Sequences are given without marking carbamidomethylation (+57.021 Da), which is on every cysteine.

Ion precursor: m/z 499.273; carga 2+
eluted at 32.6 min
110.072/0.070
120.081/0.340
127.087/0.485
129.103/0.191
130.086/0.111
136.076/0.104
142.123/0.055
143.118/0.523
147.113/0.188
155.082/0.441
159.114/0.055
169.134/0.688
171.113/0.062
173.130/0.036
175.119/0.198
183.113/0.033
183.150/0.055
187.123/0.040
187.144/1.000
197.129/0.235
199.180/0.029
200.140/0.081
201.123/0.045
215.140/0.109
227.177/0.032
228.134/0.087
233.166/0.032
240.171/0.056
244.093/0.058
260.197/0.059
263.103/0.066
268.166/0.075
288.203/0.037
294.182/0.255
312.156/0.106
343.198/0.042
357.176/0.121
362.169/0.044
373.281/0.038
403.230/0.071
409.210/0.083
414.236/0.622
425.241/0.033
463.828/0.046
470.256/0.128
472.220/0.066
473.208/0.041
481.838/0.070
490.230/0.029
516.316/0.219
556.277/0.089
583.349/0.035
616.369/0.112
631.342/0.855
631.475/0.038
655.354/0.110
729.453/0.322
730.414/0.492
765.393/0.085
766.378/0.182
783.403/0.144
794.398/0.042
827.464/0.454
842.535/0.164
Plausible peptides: {"TIQVFDFK": 0.99}
Formula: C48H72N10O13
Calculated mass: 996.5280 Da
Matched intensity: 29%
Cleavages seen: 6 of 7
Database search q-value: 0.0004
Precursor neutral mass: 996.531 Da
Order not shown by the fragments: T1-I2
Fragment annotation: F immonium 120.081, y1-H2O 129.103, y1-NH3 130.086, y1 147.113, a2 187.144, b2-H2O 197.129, b2 215.140, y2 294.182, b3 343.198, int. VFD 362.169, y3 409.210, b4-NH3 425.241, int. QVFD 490.230, y4 556.277, y6-H2O 765.393, y6-NH3 766.378, y6 783.403

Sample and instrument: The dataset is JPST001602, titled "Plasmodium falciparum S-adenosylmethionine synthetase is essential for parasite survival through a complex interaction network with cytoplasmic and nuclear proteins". Experimental condition: organism: Plasmodium falciparum; strain: NF54; extract: streptavidin pull-down of biotinylated proteins; method: nanoLC-MS/MS Orbitrap Exploris 480 DDA positive mode. Digestion was done with trypsin. MS2 fragmentation method: HCD.